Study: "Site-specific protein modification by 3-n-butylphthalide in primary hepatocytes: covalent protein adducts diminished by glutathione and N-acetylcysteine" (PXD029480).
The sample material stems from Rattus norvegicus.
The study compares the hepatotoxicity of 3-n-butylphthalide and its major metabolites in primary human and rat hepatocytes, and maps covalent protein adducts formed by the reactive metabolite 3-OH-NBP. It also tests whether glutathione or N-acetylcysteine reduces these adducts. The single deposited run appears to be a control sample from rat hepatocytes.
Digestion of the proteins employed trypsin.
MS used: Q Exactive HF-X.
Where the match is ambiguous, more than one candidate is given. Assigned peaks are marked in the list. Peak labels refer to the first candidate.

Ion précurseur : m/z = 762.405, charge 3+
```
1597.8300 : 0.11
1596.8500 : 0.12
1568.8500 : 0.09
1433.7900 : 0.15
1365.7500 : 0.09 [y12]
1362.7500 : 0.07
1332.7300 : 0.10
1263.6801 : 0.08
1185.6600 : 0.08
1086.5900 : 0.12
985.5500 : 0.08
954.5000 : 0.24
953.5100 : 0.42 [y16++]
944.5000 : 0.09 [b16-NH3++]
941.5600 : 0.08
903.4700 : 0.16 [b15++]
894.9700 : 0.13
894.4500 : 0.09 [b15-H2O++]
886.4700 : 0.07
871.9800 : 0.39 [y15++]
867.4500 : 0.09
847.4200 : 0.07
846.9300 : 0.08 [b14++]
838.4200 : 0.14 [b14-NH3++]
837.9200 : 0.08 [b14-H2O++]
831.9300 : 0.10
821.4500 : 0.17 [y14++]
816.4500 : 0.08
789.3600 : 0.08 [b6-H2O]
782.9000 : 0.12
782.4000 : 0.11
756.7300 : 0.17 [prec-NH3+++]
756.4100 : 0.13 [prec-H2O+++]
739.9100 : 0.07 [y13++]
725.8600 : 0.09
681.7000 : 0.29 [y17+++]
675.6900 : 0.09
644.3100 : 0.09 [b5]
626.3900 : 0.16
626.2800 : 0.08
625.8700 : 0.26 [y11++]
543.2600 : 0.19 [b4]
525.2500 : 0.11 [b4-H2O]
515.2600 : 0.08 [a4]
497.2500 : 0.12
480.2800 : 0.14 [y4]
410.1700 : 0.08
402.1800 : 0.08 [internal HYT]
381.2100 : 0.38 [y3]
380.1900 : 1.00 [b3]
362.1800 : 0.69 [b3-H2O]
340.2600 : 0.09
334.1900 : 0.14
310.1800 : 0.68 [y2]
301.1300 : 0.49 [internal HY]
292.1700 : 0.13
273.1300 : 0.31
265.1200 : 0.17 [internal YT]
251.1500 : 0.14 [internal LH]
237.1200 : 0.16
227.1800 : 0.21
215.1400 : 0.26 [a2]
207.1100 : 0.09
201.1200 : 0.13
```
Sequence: ELHYTYLDTFGRPVIVAYK
P(correct): 99%
Modifications: none
Theoretical neutral mass: 2284.1892 Da
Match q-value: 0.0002
Protein match: Dolichyl-diphosphooligosaccharide--protein glycosyltransferase subunit 1 (Rpn1, P07153)
Position in protein: 393-411
Observed mass: 2284.193 Da
Termini: one end was not made by the enzyme
Order not fixed by the main ion series: E1-L2, T9-V14, Y18-K19